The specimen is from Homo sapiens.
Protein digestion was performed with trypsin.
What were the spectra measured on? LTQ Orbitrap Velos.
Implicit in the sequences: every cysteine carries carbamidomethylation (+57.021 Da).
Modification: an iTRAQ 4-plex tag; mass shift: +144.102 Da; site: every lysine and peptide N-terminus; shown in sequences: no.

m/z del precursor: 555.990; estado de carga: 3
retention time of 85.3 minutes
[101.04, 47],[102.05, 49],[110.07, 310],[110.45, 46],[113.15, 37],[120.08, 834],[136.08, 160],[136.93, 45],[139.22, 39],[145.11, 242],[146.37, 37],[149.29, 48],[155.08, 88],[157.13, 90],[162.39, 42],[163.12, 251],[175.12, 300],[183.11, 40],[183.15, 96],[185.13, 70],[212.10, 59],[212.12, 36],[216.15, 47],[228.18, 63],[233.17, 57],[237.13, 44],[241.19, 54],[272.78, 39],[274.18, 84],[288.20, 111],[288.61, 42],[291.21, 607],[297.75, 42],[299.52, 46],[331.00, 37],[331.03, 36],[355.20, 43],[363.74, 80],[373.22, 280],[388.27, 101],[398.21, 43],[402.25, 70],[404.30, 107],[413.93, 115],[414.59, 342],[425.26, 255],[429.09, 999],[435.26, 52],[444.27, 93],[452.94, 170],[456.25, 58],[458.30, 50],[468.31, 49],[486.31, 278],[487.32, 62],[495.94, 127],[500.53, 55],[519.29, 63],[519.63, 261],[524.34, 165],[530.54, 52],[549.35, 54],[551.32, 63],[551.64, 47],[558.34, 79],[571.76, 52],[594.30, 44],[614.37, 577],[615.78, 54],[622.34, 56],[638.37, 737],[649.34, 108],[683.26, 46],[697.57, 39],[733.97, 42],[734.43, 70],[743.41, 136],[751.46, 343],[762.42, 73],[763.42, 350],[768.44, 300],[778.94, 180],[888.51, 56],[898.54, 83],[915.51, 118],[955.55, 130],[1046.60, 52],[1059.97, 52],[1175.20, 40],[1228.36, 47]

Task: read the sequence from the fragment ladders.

In neutral form, the 3+ precursor at m/z 555.990 has a mass of 1664.948 Da.

y ladder as read from the C-terminus, with water plus a proton (19.018) as the base:
y1 175.12: +156.10 = R
y2 288.20: +113.08 = L/I
y3 425.26: +137.06 = H
y4 524.34: +99.08 = V
y5 638.37: +114.03 = N
y6 751.46: +113.09 = L/I
y7 898.54: +147.08 = F
y8 955.55: +57.01 = G
The last y ion falls 710.41 short of MH+, which corresponds to unidentified residues

b ladder from the N-terminus, baseline proton = 1.007:
b2 373.22: +372.21 = possibly D + L/I, or E + V, or M + P, after taking off the terminal +144.10
b3 486.31: +113.09 = L/I
b ion 614.37: +128.06 = possibly Q, or A + G
b ion 768.44: +154.07 = possibly G + P
b ion 915.51: +147.07 = F

Given the precursor mass, the b ion at 614.37 and the y ion at 955.55 break bonds that are 97.04 apart: P

Putting the steps together: [372.21 Da]L[128.06 Da]PGFLNVHLR. This is not a full sequence. L = Leu or Ile.

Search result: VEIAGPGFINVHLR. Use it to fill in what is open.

The gap of 372.21 is (itraq4)-VE, calculated 372.213.
The gap of 128.06 is AG, calculated 128.059.
Whole peptide: calculated 1664.948 Da, measured 1664.948.

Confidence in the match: very high
Peak identities: [(102.05, "Imm-E"), (110.07, "Imm-H"), (120.08, "Imm-F"), (145.11, "cleaved tag"), (155.08, "internal GP"), (157.13, "internal IA-CO"), (175.12, "y1"), (185.13, "internal IA"), (212.10, "internal GPG"), (237.13, "internal VH"), (288.20, "y2"), (373.22, "b2"), (425.26, "y3"), (486.31, "b3"), (487.32, "b3 iso1"), (524.34, "y4"), (614.37, "b5"), (638.37, "y5"), (734.43, "y6-NH3"), (751.46, "y6"), (768.44, "b7"), (898.54, "y7"), (915.51, "b8"), (955.55, "y8")]